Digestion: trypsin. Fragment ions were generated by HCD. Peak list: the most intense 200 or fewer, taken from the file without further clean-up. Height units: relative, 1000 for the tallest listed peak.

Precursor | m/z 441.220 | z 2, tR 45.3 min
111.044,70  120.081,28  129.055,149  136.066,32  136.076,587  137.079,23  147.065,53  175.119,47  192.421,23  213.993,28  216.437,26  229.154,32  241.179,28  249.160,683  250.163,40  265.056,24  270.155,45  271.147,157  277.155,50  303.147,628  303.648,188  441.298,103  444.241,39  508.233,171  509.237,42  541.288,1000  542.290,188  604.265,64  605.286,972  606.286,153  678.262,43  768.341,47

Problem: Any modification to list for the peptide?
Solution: Affirmative: oxidation on M5.

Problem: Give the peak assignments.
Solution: immonium Y at 136.076, immonium Y+i at 137.079, y1 at 175.119, a2 at 249.160, a2+i at 250.163, y4-CH4SO^2 at 271.147, b2 at 277.155, y4^2 at 303.147, y4^2+i at 303.648, y3 at 508.233, y3+i at 509.237, y4-CH4SO at 541.288, y4-CH4SO+i at 542.290, y4 at 605.286, y4+i at 606.286

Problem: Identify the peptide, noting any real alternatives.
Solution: IYPWM[+15.9949]R
P(correct): 95%

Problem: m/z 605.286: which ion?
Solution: The signal at m/z 605.286 corresponds to y4, namely the last 4 residues (PWMR), charge 1+.

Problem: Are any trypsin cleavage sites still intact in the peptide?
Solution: No missed cleavages.

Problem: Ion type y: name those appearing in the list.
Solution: y1, y3 and y4.